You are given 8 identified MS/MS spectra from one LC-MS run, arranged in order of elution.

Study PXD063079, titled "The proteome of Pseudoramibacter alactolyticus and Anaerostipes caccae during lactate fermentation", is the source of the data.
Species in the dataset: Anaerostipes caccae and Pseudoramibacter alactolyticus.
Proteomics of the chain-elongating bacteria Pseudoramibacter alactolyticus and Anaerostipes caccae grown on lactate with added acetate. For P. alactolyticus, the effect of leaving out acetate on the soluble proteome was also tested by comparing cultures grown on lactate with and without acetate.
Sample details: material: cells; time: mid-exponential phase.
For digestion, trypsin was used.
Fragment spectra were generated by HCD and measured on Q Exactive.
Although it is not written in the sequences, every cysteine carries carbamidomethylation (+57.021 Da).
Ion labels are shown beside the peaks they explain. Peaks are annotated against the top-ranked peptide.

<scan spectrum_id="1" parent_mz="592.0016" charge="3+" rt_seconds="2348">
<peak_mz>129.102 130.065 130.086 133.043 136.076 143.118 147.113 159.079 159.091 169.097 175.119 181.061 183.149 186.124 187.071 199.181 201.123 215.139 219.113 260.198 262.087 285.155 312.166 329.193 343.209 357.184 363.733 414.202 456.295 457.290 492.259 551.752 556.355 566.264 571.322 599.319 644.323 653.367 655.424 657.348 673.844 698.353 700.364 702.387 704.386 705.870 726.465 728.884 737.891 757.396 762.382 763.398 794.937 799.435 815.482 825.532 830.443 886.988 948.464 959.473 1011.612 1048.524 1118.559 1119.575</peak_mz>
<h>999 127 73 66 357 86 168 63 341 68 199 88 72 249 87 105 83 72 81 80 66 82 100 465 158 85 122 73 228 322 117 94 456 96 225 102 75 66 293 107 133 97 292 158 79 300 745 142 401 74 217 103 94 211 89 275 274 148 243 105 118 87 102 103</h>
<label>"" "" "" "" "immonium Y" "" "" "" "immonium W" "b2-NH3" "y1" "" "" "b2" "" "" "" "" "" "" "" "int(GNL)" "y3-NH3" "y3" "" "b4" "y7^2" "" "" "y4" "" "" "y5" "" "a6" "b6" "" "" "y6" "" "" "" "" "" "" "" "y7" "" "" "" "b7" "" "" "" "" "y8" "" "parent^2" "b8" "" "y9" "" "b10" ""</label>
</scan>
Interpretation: GKGNLEYWVAVVKPGR as its M+1 isotope
Certainty: very high, 99%

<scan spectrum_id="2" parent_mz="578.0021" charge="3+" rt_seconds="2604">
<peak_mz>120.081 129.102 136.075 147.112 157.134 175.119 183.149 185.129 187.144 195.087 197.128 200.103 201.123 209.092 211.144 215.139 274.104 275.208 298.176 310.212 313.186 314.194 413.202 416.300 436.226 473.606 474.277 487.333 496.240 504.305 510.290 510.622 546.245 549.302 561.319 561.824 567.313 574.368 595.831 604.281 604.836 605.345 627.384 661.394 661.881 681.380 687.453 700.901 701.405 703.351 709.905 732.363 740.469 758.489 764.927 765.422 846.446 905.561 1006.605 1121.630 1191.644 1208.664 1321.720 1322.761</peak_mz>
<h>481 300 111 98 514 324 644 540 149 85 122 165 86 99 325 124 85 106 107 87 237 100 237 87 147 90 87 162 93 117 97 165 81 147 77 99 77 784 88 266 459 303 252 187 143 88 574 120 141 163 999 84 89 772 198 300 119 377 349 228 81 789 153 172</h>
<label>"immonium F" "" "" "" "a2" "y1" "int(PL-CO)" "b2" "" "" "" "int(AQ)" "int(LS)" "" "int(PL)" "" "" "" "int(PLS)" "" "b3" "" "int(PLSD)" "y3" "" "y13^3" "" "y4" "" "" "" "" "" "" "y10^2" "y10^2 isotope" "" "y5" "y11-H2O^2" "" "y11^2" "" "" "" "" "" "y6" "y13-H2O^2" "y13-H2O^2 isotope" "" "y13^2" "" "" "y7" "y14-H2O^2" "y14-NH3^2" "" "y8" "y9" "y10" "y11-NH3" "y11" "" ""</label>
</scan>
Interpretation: LAQPLSDTFALSAIKR as its M+1 isotope
Certainty: very high, 99%

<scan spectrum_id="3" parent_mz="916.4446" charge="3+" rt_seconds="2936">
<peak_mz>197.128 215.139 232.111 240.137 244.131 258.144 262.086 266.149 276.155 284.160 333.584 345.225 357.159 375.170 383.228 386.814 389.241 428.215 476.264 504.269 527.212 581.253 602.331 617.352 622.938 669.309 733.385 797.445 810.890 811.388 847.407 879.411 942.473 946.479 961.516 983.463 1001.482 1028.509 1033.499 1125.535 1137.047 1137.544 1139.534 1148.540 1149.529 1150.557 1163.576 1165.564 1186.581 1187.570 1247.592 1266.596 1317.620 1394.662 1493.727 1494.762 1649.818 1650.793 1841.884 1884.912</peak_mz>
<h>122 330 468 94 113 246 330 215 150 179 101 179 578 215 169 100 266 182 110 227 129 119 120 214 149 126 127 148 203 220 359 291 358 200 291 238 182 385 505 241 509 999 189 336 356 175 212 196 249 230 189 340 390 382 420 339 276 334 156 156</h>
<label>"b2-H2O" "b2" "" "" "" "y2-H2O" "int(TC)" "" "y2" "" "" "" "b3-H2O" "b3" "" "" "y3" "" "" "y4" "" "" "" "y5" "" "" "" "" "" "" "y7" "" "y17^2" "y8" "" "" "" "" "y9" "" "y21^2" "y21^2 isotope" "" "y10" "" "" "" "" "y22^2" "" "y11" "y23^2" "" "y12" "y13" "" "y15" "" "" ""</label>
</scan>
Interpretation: ITCVSMGNPHGVVFVDSVDDLDIEK as its M+1 isotope
Certainty: very high, 98%

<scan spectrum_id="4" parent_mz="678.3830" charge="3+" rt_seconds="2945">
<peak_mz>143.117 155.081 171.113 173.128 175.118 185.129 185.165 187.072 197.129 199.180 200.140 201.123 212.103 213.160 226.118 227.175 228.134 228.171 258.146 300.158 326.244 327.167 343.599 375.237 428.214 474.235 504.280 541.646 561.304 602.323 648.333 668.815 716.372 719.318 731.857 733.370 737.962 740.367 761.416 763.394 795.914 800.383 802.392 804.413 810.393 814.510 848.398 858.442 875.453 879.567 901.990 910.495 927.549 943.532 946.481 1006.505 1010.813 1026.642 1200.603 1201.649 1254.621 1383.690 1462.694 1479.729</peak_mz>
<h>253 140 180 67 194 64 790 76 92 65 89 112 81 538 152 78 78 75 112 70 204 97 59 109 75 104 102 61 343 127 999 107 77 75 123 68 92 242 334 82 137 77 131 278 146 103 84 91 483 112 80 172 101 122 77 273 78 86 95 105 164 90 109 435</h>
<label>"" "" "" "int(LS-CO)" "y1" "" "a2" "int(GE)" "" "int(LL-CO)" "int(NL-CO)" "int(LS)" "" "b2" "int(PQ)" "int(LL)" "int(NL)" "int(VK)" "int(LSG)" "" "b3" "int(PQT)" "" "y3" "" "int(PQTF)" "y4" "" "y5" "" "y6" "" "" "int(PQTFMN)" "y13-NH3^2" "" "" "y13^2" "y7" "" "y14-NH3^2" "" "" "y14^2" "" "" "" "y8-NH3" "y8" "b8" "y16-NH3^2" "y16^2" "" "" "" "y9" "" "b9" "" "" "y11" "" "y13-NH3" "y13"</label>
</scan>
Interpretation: VLLVKPQTFMNLSGESLR as its M+1 isotope
Certainty: very high, 99%

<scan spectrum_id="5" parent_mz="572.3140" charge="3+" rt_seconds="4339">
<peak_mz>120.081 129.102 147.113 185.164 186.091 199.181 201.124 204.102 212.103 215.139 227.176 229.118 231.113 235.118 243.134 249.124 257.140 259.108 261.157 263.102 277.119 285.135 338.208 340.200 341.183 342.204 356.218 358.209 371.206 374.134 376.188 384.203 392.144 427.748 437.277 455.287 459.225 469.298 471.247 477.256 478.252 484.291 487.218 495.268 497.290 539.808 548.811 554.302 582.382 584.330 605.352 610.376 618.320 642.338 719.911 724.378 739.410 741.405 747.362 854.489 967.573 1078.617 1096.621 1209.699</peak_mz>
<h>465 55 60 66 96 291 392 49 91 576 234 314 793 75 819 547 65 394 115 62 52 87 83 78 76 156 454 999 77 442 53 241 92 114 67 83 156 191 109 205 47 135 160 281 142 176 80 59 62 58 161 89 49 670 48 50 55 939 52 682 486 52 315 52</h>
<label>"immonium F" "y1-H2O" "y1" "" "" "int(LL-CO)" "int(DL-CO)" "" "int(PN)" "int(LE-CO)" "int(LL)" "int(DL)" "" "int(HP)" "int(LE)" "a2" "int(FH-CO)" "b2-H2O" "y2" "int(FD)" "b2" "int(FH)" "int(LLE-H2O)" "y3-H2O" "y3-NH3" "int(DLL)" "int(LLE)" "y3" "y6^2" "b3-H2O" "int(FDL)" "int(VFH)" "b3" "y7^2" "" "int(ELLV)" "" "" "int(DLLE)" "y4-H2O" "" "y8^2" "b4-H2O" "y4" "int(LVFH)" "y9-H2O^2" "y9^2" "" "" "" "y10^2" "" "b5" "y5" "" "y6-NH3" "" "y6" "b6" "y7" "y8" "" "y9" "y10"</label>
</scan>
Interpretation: EFDLLELLVFHPNK as its M+1 isotope
Certainty: very high, 99%

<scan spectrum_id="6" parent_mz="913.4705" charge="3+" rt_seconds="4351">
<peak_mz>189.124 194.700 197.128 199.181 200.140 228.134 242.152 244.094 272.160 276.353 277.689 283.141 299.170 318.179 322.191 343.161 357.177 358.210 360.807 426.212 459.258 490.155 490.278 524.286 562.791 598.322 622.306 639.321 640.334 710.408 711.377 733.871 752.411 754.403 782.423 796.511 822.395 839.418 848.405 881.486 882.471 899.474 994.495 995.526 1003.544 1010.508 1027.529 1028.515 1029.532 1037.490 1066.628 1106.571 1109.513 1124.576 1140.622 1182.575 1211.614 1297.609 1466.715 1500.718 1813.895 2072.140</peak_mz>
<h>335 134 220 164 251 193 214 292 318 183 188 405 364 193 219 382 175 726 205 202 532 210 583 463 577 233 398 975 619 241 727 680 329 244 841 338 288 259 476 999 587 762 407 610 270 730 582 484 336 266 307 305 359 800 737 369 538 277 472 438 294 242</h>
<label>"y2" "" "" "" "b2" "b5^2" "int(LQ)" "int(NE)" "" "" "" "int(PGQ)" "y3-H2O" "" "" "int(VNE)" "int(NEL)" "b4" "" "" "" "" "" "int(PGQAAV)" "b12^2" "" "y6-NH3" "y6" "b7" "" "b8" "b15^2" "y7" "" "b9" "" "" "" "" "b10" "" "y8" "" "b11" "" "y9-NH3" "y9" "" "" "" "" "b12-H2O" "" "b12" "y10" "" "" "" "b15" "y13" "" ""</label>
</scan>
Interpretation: KASAPGQAAVNELNDMLQFLHANQGL as its M+1 isotope
Certainty: very high, 99%

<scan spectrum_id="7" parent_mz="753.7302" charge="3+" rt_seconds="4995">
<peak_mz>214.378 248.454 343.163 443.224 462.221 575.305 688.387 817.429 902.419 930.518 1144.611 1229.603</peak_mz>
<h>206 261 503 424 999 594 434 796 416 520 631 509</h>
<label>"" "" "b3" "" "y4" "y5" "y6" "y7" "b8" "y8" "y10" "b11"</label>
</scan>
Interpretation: LNDITTEDIVDVIEILGEEK as its M+1 isotope
Certainty: high, 90%

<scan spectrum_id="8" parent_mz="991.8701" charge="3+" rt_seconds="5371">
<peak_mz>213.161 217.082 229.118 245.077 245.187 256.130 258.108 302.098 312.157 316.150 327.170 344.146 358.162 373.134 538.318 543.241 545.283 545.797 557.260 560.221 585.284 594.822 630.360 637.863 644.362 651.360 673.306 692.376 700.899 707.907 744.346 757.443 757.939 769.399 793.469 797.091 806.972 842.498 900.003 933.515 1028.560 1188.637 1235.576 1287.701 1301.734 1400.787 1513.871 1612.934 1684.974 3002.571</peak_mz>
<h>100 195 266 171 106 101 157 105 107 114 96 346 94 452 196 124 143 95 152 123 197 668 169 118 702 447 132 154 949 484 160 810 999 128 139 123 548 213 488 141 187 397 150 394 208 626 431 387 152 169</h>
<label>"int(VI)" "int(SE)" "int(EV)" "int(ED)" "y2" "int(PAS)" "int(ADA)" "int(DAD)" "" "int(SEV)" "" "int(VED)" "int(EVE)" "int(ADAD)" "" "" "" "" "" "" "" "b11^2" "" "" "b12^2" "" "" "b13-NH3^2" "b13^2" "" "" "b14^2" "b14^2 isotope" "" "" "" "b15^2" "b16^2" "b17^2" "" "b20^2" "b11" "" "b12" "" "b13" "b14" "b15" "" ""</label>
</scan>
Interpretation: VPASILQLHNDVILVADADALSEVEDLL as its M+1 isotope
Certainty: high, 90%